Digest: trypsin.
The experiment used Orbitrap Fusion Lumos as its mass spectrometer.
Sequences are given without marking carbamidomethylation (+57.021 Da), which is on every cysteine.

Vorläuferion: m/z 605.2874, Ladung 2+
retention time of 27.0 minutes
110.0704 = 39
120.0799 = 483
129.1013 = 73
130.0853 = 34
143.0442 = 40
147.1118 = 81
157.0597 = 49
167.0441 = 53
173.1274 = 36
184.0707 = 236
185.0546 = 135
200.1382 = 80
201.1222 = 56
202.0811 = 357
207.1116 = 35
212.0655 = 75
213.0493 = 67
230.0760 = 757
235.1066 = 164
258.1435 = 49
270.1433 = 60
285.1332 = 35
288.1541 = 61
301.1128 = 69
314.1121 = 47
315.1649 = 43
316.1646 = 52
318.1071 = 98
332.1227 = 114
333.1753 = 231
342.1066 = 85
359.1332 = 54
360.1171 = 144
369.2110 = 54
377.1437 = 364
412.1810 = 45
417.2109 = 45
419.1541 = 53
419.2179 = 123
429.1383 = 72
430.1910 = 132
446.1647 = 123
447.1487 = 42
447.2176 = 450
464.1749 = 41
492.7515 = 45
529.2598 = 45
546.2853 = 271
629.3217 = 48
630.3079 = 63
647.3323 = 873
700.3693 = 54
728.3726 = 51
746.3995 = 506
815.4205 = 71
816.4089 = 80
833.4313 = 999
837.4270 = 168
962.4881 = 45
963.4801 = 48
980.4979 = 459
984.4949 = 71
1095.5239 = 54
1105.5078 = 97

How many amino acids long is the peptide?
The peptide is 11 residues long.

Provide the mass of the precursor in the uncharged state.
By the relation M = (m/z − 1.00728) × 2, M is 1208.560 Da.

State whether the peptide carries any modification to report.
No modification to report.

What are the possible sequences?
1. NDFSVTVNGEK (confidence 99%)

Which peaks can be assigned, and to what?
833.4313: y8+; 647.3323: y6+; 230.0760: b2+; 746.3995: y7+; 120.0799: F immonium; 980.4979: y9+; 447.2176: y4+; 377.1437: b3+; 202.0811: a2+; 546.2853: y5+; 333.1753: y3+; 235.1066: int. FS; 360.1171: b3-NH3+; 430.1910: y4-NH3+; 446.1647: b4-H2O+; 147.1118: y1+; 816.4089: y8-NH3+; 212.0655: b2-H2O+; 129.1013: y1-H2O+; 815.4205: y8-H2O+; 301.1128: int. NGE; 213.0493: b2-NH3+; 630.3079: y6-NH3+; 288.1541: int. SVT; 270.1433: int. SVT-H2O; 201.1222: int. VT; 359.1332: b3-H2O+; 1095.5239: y10+; 258.1435: y2-H2O+; 963.4801: y9-NH3+; 629.3217: y6-H2O+; 529.2598: y5-NH3+; 962.4881: y9-H2O+; 315.1649: y3-H2O+; 447.1487: b4-NH3+; 464.1749: b4+; 173.1274: int. VT-CO; 207.1116: int. FS-CO; 130.0853: y1-NH3+

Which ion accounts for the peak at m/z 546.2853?
The ion observed at m/z 546.2853 is y5+. It represents the last 5 residues (VNGEK), charge 1+.

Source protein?
D-alanine--D-alanine ligase (ddl, A5FGN3), residues 61 to 71.